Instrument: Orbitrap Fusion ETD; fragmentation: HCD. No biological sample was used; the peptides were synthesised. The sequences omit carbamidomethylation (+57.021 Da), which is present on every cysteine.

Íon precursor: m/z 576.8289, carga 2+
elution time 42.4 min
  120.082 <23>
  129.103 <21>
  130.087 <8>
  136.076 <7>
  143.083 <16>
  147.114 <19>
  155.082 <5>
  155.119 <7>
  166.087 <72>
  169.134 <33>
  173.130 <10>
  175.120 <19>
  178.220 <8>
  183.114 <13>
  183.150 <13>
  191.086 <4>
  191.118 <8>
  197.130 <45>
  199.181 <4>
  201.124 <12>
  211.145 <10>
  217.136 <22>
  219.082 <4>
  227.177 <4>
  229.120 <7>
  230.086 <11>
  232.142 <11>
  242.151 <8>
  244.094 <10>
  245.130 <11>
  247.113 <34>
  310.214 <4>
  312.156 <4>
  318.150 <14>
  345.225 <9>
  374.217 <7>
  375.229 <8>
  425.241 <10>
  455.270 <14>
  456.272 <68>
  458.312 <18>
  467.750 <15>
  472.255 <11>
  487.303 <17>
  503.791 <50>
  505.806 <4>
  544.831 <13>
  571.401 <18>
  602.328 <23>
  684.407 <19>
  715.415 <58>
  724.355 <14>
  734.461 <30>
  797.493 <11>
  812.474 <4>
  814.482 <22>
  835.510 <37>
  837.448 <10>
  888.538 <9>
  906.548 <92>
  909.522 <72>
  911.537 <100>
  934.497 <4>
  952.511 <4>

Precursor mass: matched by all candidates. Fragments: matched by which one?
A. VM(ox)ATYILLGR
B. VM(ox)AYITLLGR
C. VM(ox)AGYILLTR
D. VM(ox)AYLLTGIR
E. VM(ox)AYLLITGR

(A)
Totals of matched b and y ions: 10 for A, 8 for B, 5 for C, 6 for D and 6 for E.

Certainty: 0.99
Marked peaks: Imm-Y = 136.076, y1 = 175.120, b2-CH4SO = 183.114, y2 = 232.142, b2 = 247.113, b3 = 318.150, y3 = 345.225, y4 = 458.312, precursor-CH4SO 2+ = 544.831, y5 = 571.401, y6 = 734.461, y7 = 835.510, y8-H2O = 888.538, y8 = 906.548